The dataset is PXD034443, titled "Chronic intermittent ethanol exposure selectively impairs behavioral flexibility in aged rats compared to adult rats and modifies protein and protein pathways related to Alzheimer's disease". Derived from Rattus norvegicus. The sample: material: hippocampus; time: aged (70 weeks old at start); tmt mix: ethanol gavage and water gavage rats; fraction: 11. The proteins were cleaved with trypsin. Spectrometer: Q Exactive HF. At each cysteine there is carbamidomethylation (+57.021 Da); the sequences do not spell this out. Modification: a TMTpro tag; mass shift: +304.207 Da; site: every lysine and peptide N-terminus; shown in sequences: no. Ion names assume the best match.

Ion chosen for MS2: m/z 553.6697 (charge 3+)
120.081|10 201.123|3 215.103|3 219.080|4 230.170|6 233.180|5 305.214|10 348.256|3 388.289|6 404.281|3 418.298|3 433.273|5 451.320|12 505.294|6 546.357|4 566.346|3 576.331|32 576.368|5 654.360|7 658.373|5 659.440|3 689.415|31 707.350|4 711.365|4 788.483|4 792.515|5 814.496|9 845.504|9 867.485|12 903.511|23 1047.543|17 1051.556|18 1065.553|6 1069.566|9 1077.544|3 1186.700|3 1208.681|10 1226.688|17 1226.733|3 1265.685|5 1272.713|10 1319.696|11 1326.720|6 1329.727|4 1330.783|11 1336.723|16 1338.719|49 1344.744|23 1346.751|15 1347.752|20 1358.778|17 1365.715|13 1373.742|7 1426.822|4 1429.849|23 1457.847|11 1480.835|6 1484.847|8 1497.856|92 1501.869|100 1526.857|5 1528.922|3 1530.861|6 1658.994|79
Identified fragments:
whole tag: 305.214
b1: 433.273
y1: 451.320
b2: 546.357
y2: 566.346
b3: 659.440
y4: 792.515
b5: 867.485
b8: 1208.681
y8: 1226.733
p: 1658.994
Sequence: QLLADLIDK plus a sodium ion in place of a proton (+21.982 Da), site not determined
Confidence in the match: possible
Precursor neutral mass: 1657.987 Da